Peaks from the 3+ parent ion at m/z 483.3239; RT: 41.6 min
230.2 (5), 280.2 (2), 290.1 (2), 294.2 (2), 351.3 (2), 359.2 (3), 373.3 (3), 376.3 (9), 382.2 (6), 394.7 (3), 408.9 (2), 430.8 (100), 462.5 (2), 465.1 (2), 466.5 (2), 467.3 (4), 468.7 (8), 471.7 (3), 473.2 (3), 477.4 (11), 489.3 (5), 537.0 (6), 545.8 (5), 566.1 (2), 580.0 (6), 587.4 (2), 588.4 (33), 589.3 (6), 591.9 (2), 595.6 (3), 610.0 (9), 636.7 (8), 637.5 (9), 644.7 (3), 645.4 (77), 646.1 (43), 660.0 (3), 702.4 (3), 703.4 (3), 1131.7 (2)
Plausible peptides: {"(+229.16)-K(+229.16)GTDVLK(+229.16)": 0.99}
Formula: C57[13C]12H121N12[15N]3O17 | Precursor error: +8.3 ppm | Bond coverage: 5 of 6 | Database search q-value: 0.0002 | Protein match: 2-Hydroxyacid oxidase 1 (HAO1, Q9UJM8) | Protein positions: 296-302 | Species: Homo sapiens | Observed mass: 1446.950 Da | Stretches of unproven order: G2-T3
Interpreted peaks: b4^2 at 430.8; y3 at 588.4; p-18^3 at 477.4; y1 at 376.3; b6^2 at 537.0; y3 isotope at 589.3; y2 at 489.3; b3^2 at 373.3; y1-17 at 359.2; b1 at 587.4

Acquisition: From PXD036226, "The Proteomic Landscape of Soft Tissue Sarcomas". Organism(s): Homo sapiens. The sample: material: formalin-fixed paraffin-embedded tumour tissue; clinical group: soft tissue sarcoma; mixed: 10 sarcoma patient samples plus pooled reference; fraction: high-pH fraction 05. The peptides come from proteins digested with trypsin. Instrument = Orbitrap Fusion Lumos; fragmentation = CID. The fragment scans are low resolution (about ±0.5 m/z).